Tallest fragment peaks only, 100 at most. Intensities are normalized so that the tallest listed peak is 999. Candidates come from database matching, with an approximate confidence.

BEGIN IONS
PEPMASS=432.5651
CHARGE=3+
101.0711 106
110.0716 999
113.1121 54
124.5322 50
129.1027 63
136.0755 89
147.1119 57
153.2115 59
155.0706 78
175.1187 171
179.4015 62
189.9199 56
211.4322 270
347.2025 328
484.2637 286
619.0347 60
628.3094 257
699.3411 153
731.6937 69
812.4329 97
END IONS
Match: [Carbamidomethyl]-ARVEDALHATR
ID confidence: toss-up, 55%
Could also be: ARVE[Carbamidomethyl]DALHATR [long shot, 10%]; ARVED[Carbamidomethyl]ALHATR [long shot, 5%]; other [long shot, 30%]
Too few site-determining ions to place the modification firmly.
Fragment matches for the leading candidate:
ion	m/z
y1+	175.1187
y3+	347.2025
y4+	484.2637
b5+	628.3094
b6+	699.3411
b7+	812.4329
a1+	101.0711
H immonium	110.0716

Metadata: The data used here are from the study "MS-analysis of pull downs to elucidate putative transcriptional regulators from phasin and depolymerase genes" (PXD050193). Biological source: Cupriavidus necator H16. The sample: strain: Re2058/pCB113 (derived from H16); material: promoter pull-down eluate from crude protein extract; medium: mineral salts medium with canola oil and urea; treatment: promoter DNA pull-down. Protease used: trypsin. MS instrument: Q Exactive HF. Charge deconvolution was applied to those fragments whose charge was readable.